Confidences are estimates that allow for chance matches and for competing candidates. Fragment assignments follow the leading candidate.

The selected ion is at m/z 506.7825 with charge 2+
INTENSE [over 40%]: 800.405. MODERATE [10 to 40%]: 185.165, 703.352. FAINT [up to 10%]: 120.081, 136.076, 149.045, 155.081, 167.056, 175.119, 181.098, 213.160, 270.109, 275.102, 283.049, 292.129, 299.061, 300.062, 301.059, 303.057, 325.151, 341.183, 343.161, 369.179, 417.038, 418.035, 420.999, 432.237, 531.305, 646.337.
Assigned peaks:
* 175.12 = y1+
* 432.24 = y3+
* 531.31 = y4+
* 646.34 = y5+
* 703.35 = y6+
* 800.41 = y7+
* 213.16 = b2+
* 185.17 = a2+
* 155.08 = internal PG
* 270.11 = internal PGD
* 343.16 = internal GDVA
* 369.18 = internal PGDV
Shortlist: {"VIPGDVAWR": "confident, 99%"}
PTMs: none; Monoisotopic mass: 1011.5502 Da; Intensity explained: 75%; Observed mass: 1011.550 Da; Residues the ladder does not order: V1-I2, A7-W8

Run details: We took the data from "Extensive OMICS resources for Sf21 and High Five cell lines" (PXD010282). The study covers Spodoptera frugiperda and Trichoplusia ni. Conditions of this sample: strain: High Five; material: cells; extract: tryptic peptides, high pH reversed-phase prefractionated; method: MaxQuant Andromeda peak list, HCD FTMS. Digest: trypsin. Multiply charged fragments may be listed at their singly charged m/z, since the data were charge-deconvoluted.